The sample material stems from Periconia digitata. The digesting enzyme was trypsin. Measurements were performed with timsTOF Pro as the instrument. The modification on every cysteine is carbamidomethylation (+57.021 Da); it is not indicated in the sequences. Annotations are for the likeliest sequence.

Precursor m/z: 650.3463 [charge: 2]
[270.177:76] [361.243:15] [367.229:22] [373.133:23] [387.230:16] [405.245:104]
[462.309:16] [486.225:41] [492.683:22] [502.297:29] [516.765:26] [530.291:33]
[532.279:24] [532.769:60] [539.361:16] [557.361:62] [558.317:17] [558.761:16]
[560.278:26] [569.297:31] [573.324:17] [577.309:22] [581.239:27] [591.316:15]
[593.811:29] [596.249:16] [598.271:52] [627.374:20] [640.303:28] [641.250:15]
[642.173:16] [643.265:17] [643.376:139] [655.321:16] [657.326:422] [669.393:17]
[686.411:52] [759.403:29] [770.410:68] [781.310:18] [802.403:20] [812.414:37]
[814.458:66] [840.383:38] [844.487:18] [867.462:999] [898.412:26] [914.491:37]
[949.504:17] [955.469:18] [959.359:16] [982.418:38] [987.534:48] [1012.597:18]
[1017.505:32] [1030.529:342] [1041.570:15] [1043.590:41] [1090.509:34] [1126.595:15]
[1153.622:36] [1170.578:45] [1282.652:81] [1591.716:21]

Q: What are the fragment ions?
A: b3 (270.18), y4-17 (486.23), a5 (502.30), b5 (530.29), y5 (560.28), y11^2 (593.81), y6-17 (640.30), b6 (643.38), y6 (657.33), y7 (770.41), y8 (867.46), y9 (1030.53)

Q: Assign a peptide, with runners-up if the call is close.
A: LGVYPIPGAQER (confident)